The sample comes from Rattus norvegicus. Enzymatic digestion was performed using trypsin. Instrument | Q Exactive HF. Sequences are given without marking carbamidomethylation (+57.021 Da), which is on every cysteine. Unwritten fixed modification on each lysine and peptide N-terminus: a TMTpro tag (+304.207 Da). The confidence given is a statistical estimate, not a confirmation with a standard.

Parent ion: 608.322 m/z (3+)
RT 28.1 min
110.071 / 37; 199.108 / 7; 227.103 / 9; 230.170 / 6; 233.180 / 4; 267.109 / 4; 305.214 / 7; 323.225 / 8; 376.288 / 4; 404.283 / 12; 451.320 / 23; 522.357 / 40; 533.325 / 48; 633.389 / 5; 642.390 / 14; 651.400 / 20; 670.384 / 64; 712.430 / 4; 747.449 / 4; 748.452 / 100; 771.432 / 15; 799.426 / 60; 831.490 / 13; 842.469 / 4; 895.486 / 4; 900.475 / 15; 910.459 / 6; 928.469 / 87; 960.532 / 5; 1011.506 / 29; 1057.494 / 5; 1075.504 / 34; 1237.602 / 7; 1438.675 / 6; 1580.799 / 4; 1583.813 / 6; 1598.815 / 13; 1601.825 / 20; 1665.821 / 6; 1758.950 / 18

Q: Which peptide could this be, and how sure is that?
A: VEHEEM[+15.9949]PEAK
Confidence: confident, 99%

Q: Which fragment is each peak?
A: immonium H 110.071, PE-28 internal 199.108, PE internal 227.103, EH internal 267.109, whole tag 305.214, a1 376.288, b1 404.283, y1 451.320, y2 522.357, b2 533.325, y3-18 633.389, a3 642.390, y3 651.400, b3 670.384, y4 748.452, a4 771.432, b4 799.426, y5-64 831.490, y5 895.486, a5 900.475, b5-18 910.459, b5 928.469, y6-64 960.532, b6-64 1011.506, b6-18 1057.494, b6 1075.504, b8-64 1237.602